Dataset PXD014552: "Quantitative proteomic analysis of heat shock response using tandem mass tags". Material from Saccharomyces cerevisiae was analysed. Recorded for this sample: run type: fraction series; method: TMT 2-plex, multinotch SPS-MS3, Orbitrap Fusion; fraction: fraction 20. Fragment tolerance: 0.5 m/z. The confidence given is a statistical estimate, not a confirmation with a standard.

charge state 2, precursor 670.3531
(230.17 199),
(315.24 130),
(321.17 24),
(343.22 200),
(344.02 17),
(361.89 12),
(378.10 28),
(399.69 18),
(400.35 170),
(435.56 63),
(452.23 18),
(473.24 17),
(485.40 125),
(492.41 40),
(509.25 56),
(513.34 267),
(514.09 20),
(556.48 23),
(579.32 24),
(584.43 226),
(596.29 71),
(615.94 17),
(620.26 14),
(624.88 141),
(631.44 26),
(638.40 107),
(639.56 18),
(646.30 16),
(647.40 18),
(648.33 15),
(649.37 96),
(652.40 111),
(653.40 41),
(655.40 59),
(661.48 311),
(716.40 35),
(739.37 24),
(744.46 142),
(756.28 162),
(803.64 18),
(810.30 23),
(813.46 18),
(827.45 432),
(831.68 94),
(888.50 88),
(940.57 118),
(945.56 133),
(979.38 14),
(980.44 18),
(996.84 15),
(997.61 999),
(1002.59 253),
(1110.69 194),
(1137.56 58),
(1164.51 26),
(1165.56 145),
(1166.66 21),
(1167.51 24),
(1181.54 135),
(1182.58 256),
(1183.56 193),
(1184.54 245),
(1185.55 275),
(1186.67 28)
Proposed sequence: unidentified